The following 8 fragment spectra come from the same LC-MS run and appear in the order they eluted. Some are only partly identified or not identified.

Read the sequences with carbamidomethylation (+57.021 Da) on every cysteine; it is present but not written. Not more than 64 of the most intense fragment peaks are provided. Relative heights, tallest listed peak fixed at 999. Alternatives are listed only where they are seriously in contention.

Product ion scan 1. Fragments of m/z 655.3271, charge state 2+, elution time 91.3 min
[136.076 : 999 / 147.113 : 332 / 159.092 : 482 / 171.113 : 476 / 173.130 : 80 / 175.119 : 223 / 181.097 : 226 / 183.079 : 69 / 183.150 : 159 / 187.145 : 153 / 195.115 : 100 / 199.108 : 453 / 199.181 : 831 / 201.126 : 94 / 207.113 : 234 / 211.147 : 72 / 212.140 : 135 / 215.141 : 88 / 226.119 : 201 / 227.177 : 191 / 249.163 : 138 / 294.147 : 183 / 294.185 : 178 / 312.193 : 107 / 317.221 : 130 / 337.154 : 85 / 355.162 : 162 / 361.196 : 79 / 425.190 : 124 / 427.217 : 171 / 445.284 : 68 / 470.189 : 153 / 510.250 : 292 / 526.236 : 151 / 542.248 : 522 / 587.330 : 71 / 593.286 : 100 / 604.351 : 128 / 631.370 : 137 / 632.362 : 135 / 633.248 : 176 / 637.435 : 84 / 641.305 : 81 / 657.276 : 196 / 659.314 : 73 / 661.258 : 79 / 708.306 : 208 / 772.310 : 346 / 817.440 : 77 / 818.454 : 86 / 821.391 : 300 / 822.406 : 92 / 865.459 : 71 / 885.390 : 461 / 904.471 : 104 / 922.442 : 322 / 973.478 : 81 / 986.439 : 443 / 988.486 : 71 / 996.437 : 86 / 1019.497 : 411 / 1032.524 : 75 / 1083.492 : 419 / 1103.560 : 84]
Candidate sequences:
1. LLPTLDMTMM(ox)K (moderate, 80%)
2. LLPTLDMTM(ox)MK (very weak, 5%)
The doubt is over which residue is modified.
Annotation for the first candidate: {"y1": 147.113, "y2": 294.147, "y3": 425.190, "y4": 526.236, "y5": 657.276, "y6": 772.310, "y7": 885.390, "y8": 986.439, "y9": 1083.492, "y9++": 542.248, "b2": 227.177, "y6-CH4SO": 708.306, "y7-CH4SO": 821.391, "y8-CH4SO": 922.442, "y9-CH4SO": 1019.497, "y9-CH4SO++": 510.250, "a2": 199.181, "internal LPT": 312.193, "internal PTLD": 427.217}

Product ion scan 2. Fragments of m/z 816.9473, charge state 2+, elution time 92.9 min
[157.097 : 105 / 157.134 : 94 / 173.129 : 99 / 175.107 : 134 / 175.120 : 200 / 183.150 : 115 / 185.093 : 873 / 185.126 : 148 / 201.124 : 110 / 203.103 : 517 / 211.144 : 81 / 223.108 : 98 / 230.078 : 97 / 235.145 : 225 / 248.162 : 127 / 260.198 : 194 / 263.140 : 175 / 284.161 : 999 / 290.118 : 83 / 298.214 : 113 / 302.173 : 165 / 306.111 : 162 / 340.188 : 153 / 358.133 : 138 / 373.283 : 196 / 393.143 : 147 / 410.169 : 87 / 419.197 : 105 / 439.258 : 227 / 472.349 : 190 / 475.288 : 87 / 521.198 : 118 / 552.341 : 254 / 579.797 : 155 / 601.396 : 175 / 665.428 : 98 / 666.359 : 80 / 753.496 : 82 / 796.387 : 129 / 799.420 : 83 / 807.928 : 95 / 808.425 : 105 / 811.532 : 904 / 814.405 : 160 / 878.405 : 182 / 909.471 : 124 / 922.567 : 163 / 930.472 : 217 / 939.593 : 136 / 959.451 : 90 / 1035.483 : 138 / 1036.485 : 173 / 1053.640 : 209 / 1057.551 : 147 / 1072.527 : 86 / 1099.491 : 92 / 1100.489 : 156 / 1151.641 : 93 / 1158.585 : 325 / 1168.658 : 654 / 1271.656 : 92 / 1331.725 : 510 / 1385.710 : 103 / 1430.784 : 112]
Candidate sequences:
1. TTVYN(deam)NQPIEVLIK (strong, 95%)
Calculated monoisotopic mass: 1631.8770 Da
Residues whose order the peaks leave open: P8-I9, I13-K14
Annotation: {"y2": 260.198, "y3": 373.283, "y4": 472.349, "y5": 601.396, "y7": 811.532, "y8": 939.593, "y9": 1053.640, "y10": 1168.658, "y11": 1331.725, "y11++": 666.359, "y12": 1430.784, "b2": 203.103, "b3": 302.173, "y8-NH3": 922.567, "y10-NH3": 1151.641, "b2-H2O": 185.093, "b3-H2O": 284.161, "a2": 175.107, "parent-NH3++": 808.425, "internal TV-CO": 173.129, "internal PI-CO": 183.150, "internal TV": 201.124, "internal PI": 211.144, "internal N(deam)N": 230.078, "internal VY-CO": 235.145, "internal VY": 263.140, "internal PIE": 340.188, "internal YN(deam)N": 393.143, "internal PIEV": 439.258, "internal YN(deam)NQ": 521.198, "internal PIEVL": 552.341, "internal PIEVLI": 665.428}

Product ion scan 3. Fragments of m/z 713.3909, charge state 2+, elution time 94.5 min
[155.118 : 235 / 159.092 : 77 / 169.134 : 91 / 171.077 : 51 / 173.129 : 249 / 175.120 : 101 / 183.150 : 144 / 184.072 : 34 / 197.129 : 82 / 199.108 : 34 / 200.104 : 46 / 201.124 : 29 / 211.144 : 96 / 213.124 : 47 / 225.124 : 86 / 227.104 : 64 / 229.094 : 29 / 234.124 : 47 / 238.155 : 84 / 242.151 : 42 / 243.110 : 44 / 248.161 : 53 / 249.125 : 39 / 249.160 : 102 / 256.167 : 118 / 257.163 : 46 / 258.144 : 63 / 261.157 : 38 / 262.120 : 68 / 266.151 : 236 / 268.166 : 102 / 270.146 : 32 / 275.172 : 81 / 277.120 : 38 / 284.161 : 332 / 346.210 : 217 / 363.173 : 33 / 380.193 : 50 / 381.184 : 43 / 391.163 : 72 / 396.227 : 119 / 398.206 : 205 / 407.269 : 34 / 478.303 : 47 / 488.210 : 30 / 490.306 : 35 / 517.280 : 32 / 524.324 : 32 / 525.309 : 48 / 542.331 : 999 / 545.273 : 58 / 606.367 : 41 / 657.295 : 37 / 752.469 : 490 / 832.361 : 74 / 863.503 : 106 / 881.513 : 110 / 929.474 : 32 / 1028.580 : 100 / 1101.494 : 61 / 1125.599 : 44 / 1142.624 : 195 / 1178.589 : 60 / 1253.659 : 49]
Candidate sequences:
1. (ac)-IQNFEPIPVAQK (strong, 85%)
Calculated monoisotopic mass: 1424.7664 Da
Residues whose order the peaks leave open: I1-Q2, P6-I7, P8-V9, Q11-K12
Annotation: {"y2": 275.172, "y3": 346.210, "y5": 542.331, "y7": 752.469, "y8": 881.513, "y9": 1028.580, "y10": 1142.624, "b2": 284.161, "b3": 398.206, "b4": 545.273, "y2-H2O": 257.163, "y2-NH3": 258.144, "y5-NH3": 525.309, "y8-H2O": 863.503, "y10-NH3": 1125.599, "y11-NH3": 1253.659, "b2-H2O": 266.151, "b3-H2O": 380.193, "b5-NH3": 657.295, "a2": 256.167, "a4": 517.280, "internal PV-CO": 169.134, "internal PI-CO": 183.150, "internal PV": 197.129, "internal EP-CO": 199.108, "internal AQ": 200.104, "internal PI": 211.144, "internal EP": 227.104, "internal NF-CO": 234.124, "internal QN": 243.110, "internal FE-CO": 249.125, "internal NF": 262.120, "internal PVA": 268.166, "internal FE": 277.120, "internal NFE": 391.163, "internal PVAQ": 396.227, "internal PIPV": 407.269, "internal PIPVA": 478.303}

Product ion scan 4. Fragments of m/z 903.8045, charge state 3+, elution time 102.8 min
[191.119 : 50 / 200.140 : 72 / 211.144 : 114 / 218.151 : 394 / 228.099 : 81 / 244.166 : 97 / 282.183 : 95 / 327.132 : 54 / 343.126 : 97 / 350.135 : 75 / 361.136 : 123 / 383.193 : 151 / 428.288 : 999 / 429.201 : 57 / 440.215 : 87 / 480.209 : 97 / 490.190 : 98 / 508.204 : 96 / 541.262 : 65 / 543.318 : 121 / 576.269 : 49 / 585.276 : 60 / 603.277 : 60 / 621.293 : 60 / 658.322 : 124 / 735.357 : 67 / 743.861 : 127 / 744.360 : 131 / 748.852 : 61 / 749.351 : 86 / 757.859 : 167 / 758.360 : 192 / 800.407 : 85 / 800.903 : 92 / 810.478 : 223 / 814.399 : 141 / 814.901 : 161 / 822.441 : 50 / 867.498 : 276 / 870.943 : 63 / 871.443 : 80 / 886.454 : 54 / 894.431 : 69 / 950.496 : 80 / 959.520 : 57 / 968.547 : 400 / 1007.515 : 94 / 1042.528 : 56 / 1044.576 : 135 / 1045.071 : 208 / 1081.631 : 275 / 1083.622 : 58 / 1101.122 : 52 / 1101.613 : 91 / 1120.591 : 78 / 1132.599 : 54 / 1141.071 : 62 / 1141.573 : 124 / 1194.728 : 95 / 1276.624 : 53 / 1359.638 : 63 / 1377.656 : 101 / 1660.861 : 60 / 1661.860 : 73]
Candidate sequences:
1. GTSDFLGINHYATHLITGPGIDPIAK with an M+1 precursor (strong, 90%)
Calculated monoisotopic mass: 2707.3970 Da
Residues whose order the peaks leave open: G1-D4, G7-I8, N9-Y11, A12-T13, P19-I21, P23-I24, A25-K26
Annotation: {"y2": 218.151, "y4": 428.288, "y5": 543.318, "y8": 810.478, "y9": 867.498, "y10": 968.547, "y11": 1081.631, "y12": 1194.728, "y18++": 959.520, "y20++": 1044.576, "y21++": 1101.122, "b4": 361.136, "b5": 508.204, "b6": 621.293, "b11++": 603.277, "b13": 1377.656, "b14++": 757.859, "b15++": 814.399, "b16++": 870.943, "b22++": 1141.071, "y2-H2O": 200.140, "b3-H2O": 228.099, "b4-H2O": 343.126, "b5-H2O": 490.190, "b13-H2O": 1359.638, "b14-H2O++": 748.852, "b14-NH3++": 749.351, "a5": 480.209, "internal PI": 211.144, "internal PIA": 282.183, "internal SDF": 350.135, "internal PGID": 383.193, "b14++ iso1": 758.360, "b15++ iso1": 814.901, "b16++ iso1": 871.443, "y20++ iso1": 1045.071, "b22++ iso1": 1141.573}

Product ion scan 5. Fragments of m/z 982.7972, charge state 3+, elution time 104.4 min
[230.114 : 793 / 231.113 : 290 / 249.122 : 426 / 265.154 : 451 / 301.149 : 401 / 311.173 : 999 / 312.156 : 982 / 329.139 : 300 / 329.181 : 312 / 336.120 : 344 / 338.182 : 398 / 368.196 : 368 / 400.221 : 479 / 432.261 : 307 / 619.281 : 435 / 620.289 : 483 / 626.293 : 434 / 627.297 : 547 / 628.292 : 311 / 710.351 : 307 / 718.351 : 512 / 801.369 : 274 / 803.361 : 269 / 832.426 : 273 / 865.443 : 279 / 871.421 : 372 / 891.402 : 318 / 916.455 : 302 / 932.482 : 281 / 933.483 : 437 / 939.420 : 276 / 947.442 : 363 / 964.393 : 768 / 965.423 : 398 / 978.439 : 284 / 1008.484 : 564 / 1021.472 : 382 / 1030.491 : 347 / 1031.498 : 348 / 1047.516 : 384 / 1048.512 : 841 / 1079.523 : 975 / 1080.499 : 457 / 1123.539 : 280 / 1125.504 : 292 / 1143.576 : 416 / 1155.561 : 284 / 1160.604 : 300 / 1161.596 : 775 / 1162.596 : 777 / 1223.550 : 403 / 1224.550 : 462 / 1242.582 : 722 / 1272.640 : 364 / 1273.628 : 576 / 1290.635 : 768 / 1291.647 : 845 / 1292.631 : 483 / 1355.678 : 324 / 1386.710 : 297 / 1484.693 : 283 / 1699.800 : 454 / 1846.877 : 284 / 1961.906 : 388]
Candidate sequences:
1. VTQAEDGSPVDFSQEISFHADKYEFV with an M+1 precursor (strong, 90%)
Calculated monoisotopic mass: 2944.3403 Da
Residues whose order the peaks leave open: V1-Q3, E5-S8, P9-V10, S13-Q14, A20-E24, F25-V26
Annotation: {"y2": 265.154, "y7": 871.421, "y8": 1008.484, "y9": 1155.561, "y10": 1242.582, "y11": 1355.678, "y12": 1484.693, "y14": 1699.800, "y15": 1846.877, "y16": 1961.906, "y18++": 1079.523, "b3": 329.181, "b4": 400.221, "y10-H2O": 1224.550, "b3-H2O": 311.173, "b3-NH3": 312.156, "internal TQA": 301.149}

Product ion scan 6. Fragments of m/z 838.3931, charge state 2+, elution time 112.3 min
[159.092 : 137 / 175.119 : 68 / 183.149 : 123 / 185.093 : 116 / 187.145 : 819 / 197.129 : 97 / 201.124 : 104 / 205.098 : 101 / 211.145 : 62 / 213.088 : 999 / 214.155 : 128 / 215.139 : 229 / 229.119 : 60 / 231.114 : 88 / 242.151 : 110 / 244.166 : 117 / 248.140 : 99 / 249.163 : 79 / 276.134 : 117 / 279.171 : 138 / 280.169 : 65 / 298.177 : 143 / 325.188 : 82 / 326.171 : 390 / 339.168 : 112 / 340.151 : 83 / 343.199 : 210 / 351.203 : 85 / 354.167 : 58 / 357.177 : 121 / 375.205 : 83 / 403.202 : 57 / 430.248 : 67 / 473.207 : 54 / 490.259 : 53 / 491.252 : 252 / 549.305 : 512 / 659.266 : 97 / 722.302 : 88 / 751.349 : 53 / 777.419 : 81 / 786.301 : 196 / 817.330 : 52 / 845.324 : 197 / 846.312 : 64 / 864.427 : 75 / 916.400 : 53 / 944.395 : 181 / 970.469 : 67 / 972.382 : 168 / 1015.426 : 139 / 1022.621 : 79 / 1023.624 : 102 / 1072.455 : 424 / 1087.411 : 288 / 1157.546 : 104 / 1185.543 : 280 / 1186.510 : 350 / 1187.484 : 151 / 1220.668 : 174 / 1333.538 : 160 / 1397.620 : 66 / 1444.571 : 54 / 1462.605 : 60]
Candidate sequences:
1. MAFGHDGEVAGLPDIF (strong, 90%)
Calculated monoisotopic mass: 1674.7712 Da
Residues whose order the peaks leave open: M1-D6, G7-E8, P13-D14, I15-F16
Annotation: {"y2": 279.171, "y4": 491.252, "b6": 659.266, "b8": 845.324, "b9": 944.395, "b10": 1015.426, "b11": 1072.455, "b12": 1185.543, "b14": 1397.620, "a8": 817.330, "a9": 916.400, "a12": 1157.546}

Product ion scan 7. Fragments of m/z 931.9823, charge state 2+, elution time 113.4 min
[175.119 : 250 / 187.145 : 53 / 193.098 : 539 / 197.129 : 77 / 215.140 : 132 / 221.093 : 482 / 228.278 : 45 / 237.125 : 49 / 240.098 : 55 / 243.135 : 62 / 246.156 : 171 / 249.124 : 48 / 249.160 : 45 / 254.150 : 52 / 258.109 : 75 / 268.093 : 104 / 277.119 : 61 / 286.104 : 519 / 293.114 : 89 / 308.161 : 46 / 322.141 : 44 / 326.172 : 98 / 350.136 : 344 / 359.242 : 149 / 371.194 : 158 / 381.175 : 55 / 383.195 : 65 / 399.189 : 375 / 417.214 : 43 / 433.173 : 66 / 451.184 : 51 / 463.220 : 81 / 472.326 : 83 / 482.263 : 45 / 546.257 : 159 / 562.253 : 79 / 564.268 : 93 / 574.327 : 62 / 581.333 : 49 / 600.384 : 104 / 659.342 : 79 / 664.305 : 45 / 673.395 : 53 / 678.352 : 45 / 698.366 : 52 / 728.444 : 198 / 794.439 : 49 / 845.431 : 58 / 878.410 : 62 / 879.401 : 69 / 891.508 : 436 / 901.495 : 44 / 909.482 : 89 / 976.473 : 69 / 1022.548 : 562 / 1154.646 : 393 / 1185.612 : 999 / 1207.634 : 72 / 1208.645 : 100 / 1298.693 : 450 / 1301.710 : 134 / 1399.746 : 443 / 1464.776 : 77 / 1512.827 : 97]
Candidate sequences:
1. GYELTLYMYQQILAR with an M+1 precursor (very strong, 99%)
Calculated monoisotopic mass: 1860.9444 Da
Residues whose order the peaks leave open: G1-Y2
Annotation: {"y1": 175.119, "y2": 246.156, "y3": 359.242, "y4": 472.326, "y5": 600.384, "y6": 728.444, "y7": 891.508, "y8": 1022.548, "y9": 1185.612, "y10": 1298.693, "y11": 1399.746, "y12": 1512.827, "b2": 221.093, "b3": 350.136, "b4": 463.220, "b5": 564.268, "b5-H2O": 546.257, "b6-H2O": 659.342, "a2": 193.098, "a3": 322.141, "internal LT-CO": 187.145, "internal LT-H2O": 197.129, "internal LT": 215.140, "internal EL": 243.135, "internal YE": 293.114}

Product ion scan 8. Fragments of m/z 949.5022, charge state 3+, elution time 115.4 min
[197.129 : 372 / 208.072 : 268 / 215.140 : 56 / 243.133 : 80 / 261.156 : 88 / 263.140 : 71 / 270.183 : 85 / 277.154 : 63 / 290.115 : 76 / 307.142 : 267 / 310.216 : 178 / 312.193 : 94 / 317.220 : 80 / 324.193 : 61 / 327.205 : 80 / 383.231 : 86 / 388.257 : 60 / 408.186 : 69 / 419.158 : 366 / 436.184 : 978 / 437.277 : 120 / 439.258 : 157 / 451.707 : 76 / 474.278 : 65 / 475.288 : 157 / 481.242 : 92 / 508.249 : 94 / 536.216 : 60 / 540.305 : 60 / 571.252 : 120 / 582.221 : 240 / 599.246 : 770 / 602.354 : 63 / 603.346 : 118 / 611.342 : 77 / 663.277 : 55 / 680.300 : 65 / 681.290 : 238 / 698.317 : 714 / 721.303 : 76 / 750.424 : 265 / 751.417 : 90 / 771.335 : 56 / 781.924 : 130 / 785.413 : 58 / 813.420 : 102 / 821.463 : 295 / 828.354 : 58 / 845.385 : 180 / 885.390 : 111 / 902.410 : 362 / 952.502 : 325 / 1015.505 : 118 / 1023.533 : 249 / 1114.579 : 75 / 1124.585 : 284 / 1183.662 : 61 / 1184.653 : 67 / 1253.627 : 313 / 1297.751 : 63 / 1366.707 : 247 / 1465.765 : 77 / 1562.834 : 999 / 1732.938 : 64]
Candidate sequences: not identified

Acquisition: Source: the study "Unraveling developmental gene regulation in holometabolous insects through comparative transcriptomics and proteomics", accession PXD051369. The sample under study is from Bombyx mori. Sample conditions: material: whole animal; time: pupa, day 3 post-pupation; stage: pupa. enzyme=trypsin. The mass spectrometer used was Orbitrap Exploris 480, with HCD as the fragmentation method.